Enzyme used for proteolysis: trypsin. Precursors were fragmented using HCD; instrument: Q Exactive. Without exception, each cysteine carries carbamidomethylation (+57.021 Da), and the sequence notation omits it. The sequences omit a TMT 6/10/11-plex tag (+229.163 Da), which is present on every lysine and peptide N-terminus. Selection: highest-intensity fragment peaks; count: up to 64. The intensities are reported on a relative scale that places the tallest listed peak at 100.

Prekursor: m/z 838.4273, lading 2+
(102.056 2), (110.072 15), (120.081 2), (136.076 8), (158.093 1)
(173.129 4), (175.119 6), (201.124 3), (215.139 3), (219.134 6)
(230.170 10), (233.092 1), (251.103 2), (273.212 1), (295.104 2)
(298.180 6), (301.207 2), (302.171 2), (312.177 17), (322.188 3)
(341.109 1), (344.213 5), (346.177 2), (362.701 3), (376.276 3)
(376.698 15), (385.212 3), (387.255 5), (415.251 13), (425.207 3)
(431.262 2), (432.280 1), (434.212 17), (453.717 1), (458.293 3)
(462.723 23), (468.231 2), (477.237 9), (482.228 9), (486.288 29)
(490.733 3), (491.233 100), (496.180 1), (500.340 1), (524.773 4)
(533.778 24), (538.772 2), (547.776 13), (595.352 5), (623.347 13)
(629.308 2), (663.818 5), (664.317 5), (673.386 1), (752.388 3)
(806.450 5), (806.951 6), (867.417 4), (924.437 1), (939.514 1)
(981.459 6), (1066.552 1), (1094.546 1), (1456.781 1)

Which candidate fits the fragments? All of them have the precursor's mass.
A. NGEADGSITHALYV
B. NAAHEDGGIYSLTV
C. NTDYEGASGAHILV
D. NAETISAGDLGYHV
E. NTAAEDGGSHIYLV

B: NAAHEDGGIYSLTV.

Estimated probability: 99%
Ion assignments: 102.056 is E immonium, 110.072 is H immonium, 136.076 is Y immonium, 201.124 is y2-H2O, 215.139 is LT internal, 219.134 is y2, 230.170 is whole tag, 233.092 is YS-H2O internal, 251.103 is YS internal, 302.171 is SLT internal, 344.213 is b1, 387.255 is a2, 415.251 is b2, 453.717 is b7-H2O++, 458.293 is a3, 462.723 is b7++, 482.228 is b8-H2O++, 486.288 is b3, 491.233 is b8++, 538.772 is b9-H2O++, 547.776 is b9++, 595.352 is a4, 623.347 is b4, 629.308 is b10++, 663.818 is b11-H2O++, 664.317 is b11-H2O++ 13C, 752.388 is b5, 867.417 is b6, 924.437 is b7, 981.459 is b8, 1066.552 is a9, 1094.546 is b9